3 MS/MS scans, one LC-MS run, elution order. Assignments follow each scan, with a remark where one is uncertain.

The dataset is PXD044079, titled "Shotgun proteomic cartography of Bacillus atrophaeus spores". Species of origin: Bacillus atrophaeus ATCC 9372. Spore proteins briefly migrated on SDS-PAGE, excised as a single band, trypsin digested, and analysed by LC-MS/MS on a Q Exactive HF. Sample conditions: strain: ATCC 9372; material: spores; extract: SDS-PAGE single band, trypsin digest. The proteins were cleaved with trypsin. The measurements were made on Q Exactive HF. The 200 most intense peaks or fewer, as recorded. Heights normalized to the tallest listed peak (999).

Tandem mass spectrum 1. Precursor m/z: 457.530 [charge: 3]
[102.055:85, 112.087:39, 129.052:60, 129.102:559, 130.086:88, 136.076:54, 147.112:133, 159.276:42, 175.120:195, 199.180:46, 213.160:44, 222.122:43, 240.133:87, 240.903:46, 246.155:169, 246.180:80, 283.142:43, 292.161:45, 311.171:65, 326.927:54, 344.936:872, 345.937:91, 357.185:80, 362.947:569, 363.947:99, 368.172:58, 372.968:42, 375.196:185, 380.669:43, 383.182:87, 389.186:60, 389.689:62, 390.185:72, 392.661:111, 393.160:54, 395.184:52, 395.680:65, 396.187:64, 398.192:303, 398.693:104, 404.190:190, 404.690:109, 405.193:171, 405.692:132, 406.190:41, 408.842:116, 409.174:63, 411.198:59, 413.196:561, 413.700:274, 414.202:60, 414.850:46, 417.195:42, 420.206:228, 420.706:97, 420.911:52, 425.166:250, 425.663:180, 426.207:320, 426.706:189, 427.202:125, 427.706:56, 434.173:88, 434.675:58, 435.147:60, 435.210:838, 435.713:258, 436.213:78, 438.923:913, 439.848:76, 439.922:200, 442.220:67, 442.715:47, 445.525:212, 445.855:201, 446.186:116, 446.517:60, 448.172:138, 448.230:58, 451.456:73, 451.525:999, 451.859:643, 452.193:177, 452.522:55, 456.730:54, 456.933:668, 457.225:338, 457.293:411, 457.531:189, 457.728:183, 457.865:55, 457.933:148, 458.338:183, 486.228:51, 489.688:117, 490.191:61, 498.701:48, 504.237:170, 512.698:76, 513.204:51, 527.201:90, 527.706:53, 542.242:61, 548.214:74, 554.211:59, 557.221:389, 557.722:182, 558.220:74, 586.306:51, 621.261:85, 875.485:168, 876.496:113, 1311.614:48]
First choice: EKAEEIEEEAR with a calcium ion in place of two protons (+37.947 Da); the site is not settled
Est. probability: 90%
Lower-ranked matches: none in contention
Ion assignments: parent-H2O 3+ 451.525; parent-H2O 3+ M+1 451.859; y9 2+ 557.221; b7-H2O 2+ 425.166; y1 175.120; parent 3+ 457.531; y3 375.196; y9 2+ M+1 557.722; parent-H2O 3+ M+2 452.193; y4 504.237; y2 246.155; y7-H2O 2+ 448.172; b8-H2O 2+ 489.688; y6 2+ 392.661; b7 2+ 434.173; b2-H2O 240.133; a1 102.055; y10 2+ 621.261; y3-H2O 357.185; y8-H2O 2+ 512.698; y9-H2O 2+ 548.214; y9 2+ M+2 558.220; b3-H2O 311.171; b8-H2O 2+ M+1 490.191; b9-H2O 2+ 554.211; b7 2+ M+1 434.675; parent 3+ M+1 457.865; y6 2+ M+1 393.160; y8-H2O 2+ M+1 513.204; y4-H2O 486.228; b8 2+ 498.701; R-NH3 immonium 112.087

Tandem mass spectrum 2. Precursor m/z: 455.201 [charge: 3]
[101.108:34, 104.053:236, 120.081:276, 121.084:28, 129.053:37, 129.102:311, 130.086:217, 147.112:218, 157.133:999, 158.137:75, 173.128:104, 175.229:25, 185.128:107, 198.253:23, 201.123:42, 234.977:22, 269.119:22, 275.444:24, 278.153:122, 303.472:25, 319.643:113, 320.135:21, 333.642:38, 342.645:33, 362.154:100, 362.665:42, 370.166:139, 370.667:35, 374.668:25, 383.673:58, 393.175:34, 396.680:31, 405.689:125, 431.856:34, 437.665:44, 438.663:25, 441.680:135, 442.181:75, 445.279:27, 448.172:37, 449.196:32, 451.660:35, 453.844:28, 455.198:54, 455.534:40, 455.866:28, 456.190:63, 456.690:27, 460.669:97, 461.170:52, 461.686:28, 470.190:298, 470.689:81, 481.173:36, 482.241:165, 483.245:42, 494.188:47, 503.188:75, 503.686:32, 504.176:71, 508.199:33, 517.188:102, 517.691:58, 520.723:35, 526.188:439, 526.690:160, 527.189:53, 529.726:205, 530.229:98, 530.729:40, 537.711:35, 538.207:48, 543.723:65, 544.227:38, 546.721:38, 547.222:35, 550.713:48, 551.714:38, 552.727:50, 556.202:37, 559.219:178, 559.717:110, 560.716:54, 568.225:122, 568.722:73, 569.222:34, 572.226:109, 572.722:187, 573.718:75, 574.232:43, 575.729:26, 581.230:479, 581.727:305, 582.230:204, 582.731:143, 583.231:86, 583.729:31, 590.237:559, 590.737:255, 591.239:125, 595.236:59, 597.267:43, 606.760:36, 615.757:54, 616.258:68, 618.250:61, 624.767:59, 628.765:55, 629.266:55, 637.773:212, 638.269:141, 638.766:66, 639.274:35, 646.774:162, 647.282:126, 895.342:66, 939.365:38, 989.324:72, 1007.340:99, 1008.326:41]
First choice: ALSLNETDGFMK and a calcium ion in place of two protons (+37.947 Da), position not fixed by the fragments
Est. probability: 90%
Lower-ranked matches: none in contention
Ion assignments: a2 157.133; y10 2+ 590.237; y10-H2O 2+ 581.230; y1-H2O 129.102; y10-H2O 2+ M+1 581.727; F immonium 120.081; y10 2+ M+1 590.737; M immonium 104.053; y1 147.112; y1-NH3 130.086; y11-H2O 2+ 637.773; y10-H2O 2+ M+2 582.230; y4 482.241; y11 2+ 646.774; y10-H2O 2+ M+3 582.731; y11-H2O 2+ M+1 638.269; y11 2+ M+1 647.282; y10 2+ M+2 591.239; y2 278.153; b2 185.128; LS-CO internal 173.128; a2 M+1 158.137; y11-H2O 2+ M+2 638.766; parent 3+ 455.198; y9-NH3 2+ 538.207; y5 597.267; LS internal 201.123; y4 M+1 483.245; parent 3+ M+1 455.534; b9 939.365; y9 2+ 546.721; y8-H2O 2+ 481.173; y9-H2O 2+ 537.711; y9 2+ M+1 547.222; y11-H2O 2+ M+3 639.274; K immonium 101.108; parent-H2O 3+ 449.196; parent 3+ M+2 455.866; F immonium M+1 121.084

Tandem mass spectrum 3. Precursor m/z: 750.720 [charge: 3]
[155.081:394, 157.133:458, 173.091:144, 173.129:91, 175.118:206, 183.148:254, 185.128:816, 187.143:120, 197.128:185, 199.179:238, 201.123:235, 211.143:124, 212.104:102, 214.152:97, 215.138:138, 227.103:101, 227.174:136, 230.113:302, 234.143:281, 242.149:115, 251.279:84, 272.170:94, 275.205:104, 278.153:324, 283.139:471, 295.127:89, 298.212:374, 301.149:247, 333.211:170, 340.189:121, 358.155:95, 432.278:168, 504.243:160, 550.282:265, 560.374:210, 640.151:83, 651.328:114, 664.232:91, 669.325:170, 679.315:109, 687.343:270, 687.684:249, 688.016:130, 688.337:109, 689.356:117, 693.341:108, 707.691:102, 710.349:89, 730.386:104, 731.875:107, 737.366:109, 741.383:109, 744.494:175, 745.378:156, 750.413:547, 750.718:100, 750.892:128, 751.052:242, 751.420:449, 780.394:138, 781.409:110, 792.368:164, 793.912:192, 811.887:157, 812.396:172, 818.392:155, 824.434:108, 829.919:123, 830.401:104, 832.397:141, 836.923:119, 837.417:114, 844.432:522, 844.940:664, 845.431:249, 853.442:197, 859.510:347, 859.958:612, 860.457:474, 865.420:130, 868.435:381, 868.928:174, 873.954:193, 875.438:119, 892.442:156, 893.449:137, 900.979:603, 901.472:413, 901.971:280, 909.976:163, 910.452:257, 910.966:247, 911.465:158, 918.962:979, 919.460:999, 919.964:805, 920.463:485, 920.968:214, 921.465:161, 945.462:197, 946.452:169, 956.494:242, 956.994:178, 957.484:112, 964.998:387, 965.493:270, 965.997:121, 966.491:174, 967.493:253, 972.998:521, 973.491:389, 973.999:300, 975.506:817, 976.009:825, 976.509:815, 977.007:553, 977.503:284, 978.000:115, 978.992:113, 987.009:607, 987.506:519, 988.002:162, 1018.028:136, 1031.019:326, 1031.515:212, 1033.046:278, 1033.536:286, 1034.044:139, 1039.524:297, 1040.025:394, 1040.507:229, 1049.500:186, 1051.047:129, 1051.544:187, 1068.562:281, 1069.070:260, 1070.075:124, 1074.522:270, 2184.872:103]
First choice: unassigned